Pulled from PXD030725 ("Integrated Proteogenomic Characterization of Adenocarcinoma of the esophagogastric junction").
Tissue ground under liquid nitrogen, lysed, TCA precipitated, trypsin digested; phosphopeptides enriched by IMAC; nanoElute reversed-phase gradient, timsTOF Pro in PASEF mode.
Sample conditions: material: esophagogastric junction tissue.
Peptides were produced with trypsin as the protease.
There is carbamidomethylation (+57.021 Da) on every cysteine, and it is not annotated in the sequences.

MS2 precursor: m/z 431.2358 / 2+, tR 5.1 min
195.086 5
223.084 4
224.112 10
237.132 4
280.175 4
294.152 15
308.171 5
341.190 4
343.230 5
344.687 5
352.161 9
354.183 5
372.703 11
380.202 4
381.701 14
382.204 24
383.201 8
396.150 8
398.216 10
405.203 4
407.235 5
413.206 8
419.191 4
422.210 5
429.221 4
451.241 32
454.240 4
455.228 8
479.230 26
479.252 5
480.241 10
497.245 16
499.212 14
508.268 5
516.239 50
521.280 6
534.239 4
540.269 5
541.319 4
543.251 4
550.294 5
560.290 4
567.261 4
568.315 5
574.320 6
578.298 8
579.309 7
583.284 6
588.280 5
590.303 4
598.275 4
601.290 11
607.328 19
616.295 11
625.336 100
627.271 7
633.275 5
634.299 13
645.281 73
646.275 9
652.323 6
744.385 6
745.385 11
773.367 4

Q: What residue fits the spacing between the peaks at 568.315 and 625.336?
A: A residue mass of 57.021, that of glycine (G), matches the observed gap of 57.021.

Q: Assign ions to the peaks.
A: b2 237.13 | b3 294.15 | internal-HGI 308.17 | y3 341.19 | y4-H2O 380.20 | y8++ 381.70 | y4 398.22 | b4 407.24 | y5 455.23 | b6 521.28 | b7-H2O 560.29 | y6 568.32 | b7 578.30 | y7 625.34

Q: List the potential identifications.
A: VHGIGGGHK
Reliability: 0.99

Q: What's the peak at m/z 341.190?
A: m/z 341.190 corresponds to y3, i.e. the last 3 residues (GHK), charge 1+.

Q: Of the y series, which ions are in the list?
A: y3, y4, y5, y6, y7 and y8.

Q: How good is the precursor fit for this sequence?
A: Calculation gives m/z 431.2381, hence an error of -5.4 ppm.

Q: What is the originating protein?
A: Large ribosomal subunit protein uL2m (MRPL2, Q5T653), residues 93 to 101.